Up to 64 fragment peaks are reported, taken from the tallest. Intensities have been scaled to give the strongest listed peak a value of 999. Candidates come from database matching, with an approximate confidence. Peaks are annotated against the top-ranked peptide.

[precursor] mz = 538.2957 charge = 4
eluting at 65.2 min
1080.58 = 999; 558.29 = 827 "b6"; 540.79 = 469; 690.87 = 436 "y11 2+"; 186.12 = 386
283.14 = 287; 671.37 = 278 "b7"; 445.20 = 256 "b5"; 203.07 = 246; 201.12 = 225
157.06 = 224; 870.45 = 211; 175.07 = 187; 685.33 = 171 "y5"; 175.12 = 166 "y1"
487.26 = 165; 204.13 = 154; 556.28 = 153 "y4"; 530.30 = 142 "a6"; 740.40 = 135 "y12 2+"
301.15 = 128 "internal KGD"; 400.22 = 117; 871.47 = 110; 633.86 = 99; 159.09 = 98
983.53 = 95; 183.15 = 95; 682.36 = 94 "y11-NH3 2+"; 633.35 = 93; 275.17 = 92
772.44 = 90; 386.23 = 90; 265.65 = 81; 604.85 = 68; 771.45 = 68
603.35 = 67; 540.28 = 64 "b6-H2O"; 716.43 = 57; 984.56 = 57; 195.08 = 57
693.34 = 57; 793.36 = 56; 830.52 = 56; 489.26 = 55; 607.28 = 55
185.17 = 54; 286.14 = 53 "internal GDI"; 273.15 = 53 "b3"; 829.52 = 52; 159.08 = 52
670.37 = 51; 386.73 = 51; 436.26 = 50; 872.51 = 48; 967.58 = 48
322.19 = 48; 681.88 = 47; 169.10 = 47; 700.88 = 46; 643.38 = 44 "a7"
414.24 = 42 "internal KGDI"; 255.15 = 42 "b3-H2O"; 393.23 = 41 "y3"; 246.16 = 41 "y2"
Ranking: {"SGKGDIIVNGKPIK[+58.0055]EYFAR": "35%", "SGKGDIIVNGK[+58.0055]PIKEYFAR": "30%", "other": "35%"}
These differ only in where the modification sits.

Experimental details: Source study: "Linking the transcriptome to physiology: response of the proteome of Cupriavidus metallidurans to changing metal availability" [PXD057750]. Organism of origin: Cupriavidus metallidurans CH34. The digest was prepared with trypsin. Instrument = Orbitrap Exploris 480; fragmentation = HCD.